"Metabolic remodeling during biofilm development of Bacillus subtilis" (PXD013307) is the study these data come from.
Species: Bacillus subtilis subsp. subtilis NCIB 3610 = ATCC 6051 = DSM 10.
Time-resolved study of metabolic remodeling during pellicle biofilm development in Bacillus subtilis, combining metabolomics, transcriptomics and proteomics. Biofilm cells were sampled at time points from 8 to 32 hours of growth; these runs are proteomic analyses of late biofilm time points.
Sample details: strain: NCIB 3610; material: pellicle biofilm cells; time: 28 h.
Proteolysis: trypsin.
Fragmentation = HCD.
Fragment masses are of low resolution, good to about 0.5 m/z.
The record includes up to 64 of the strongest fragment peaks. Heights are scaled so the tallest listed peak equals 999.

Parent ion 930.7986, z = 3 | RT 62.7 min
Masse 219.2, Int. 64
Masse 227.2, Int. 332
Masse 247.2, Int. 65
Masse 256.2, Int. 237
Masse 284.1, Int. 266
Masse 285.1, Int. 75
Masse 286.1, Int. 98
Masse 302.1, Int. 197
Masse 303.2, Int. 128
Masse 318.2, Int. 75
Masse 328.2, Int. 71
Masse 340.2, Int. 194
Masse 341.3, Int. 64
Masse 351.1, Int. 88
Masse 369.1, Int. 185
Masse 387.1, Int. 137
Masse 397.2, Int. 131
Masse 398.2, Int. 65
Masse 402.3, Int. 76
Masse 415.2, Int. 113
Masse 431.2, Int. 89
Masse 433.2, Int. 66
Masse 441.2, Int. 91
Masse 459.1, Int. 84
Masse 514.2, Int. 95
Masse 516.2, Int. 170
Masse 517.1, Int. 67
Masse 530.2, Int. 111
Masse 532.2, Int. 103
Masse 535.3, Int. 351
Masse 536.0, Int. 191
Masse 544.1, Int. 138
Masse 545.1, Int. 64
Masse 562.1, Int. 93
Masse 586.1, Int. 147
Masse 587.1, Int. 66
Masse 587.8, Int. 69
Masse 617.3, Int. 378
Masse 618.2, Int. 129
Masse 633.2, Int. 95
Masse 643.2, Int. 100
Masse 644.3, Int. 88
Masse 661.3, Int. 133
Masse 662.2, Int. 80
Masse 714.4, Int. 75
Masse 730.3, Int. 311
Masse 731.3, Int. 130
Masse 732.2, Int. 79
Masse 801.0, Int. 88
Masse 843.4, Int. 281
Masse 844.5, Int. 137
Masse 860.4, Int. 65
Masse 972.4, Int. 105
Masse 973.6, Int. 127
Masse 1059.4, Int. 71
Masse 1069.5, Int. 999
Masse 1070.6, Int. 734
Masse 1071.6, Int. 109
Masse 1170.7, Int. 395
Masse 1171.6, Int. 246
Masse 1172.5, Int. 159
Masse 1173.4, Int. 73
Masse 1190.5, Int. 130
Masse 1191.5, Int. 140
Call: EDGIFVAQTDNPWFTPELITNVQR
How sure: 0.99
PTMs: none; Formula: C126H188N32O40; Precursor mass error: +2.8 ppm; Explained intensity: 64%; Bond coverage: 14 of 23; Source protein: Polyamine aminopropyltransferase (speE, P70998)
Fragment matches: y2 at 303.2, y3 at 402.3, y4 at 516.2, y5 at 617.3, y6 at 730.3, y8 at 972.4, y9 at 1069.5, y9^2+ at 535.3, y10 at 1170.7, y13^2+ at 801.0, b3 at 302.1, b4 at 415.2, b5 at 562.1, b6 at 661.3, b8 at 860.4, b11 at 1190.5, y2-NH3 at 286.1, b3-H2O at 284.1, b4-H2O at 397.2, b5-H2O at 544.1, b6-H2O at 643.2, b7-H2O at 714.4, b10-NH3 at 1059.4, a4 at 387.1, a6 at 633.2, b8-NH3 or y7 at 843.4, y4 M+1 at 517.1, b5-H2O M+1 at 545.1, y5 M+1 at 618.2, y6 M+1 at 731.3, y9 M+1 at 1070.6, y10 M+1 at 1171.6